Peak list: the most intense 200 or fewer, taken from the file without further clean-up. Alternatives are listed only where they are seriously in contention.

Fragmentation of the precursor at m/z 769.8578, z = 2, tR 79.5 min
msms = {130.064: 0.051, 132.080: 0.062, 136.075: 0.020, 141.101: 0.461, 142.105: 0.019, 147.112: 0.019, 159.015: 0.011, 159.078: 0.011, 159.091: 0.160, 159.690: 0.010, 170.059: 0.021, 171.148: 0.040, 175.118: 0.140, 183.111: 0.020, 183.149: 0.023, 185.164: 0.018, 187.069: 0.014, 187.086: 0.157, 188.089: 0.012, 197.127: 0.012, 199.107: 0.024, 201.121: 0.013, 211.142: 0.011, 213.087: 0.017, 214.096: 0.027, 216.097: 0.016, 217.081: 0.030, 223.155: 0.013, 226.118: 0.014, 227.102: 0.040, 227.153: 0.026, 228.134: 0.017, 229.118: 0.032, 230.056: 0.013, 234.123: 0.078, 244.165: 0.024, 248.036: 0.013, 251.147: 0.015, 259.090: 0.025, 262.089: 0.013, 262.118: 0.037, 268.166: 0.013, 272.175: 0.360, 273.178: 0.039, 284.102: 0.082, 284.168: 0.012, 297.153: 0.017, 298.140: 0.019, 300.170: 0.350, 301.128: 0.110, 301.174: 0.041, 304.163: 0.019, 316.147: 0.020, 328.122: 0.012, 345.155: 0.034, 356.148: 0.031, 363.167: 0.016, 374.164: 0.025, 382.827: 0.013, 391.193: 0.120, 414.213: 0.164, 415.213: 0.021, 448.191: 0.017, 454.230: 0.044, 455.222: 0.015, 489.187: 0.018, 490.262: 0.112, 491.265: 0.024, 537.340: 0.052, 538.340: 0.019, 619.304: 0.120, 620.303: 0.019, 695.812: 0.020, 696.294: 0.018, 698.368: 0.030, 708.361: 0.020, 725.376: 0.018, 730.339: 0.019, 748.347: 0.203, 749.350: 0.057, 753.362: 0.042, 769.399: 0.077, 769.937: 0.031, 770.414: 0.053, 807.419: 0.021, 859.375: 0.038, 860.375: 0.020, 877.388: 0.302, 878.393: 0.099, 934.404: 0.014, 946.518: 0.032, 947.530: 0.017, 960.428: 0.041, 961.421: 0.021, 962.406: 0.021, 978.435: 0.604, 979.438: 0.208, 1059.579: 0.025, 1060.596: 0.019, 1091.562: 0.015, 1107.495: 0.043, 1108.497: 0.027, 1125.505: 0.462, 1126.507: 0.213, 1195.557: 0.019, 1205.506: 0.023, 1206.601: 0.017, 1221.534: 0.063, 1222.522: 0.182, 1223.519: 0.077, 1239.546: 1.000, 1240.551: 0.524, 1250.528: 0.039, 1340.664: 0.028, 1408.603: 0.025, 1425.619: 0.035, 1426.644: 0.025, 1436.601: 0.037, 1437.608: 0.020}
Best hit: LWNFTEEEVSER, secure, 99%
Modifications: none | Backbone bonds with an ion: 11 of 11 | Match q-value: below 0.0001 | Protein: Protein odr-4 homolog (ODR4, Q5SWX8) | Residues: 124-135 | Protein's organism: Homo sapiens | Stretches of unproven order: none
Annotated peaks:
- 1239.55: y10
- 978.44: y8
- 1240.55: y10 isotope
- 1125.51: y9
- 272.18: a2
- 300.17: b2
- 877.39: y7
- 1126.51: y9 isotope
- 979.44: y8 isotope
- 748.35: y6
- 1222.52: y10-NH3
- 414.21: b3
- 159.09: imm W
- 175.12: y1
- 391.19: y3
- 619.30: y5
- 490.26: y4
- 301.13: int(WN)
- 878.39: y7 isotope
- 234.12: int(NF-CO)
- 1223.52: y10-NH3 isotope
- 1221.53: y10-H2O
- 749.35: y6 isotope
- 1107.50: y9-H2O
- 301.17: b2 isotope
- 960.43: y8-H2O
- 273.18: a2 isotope
- 859.38: y7-H2O
- 262.12: int(NF)
- 1425.62: y11
- 345.16: int(NFT-H2O)
- 229.12: int(EV)
- 217.08: int(SE)
- 1108.50: y9-H2O isotope
- 1408.60: y11-NH3
- 374.16: y3-NH3
- 259.09: int(EE)
- 491.27: y4 isotope
- 415.21: b3 isotope
- 316.15: int(EVS)
- 860.38: y7-H2O isotope
- 304.16: y2
- 298.14: int(EVS-H2O)
- 730.34: y6-H2O
- 620.30: y5 isotope
- 363.17: int(NFT)
- 201.12: int(EV-CO)

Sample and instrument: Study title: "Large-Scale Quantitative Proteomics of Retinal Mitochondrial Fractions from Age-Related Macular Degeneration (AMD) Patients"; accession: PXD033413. The sample comes from Homo sapiens. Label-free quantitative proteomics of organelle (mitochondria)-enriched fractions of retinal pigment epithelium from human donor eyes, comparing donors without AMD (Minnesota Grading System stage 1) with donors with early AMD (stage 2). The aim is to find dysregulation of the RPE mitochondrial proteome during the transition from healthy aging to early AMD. The protease here was trypsin. MS/MS acquired on Orbitrap Fusion Lumos.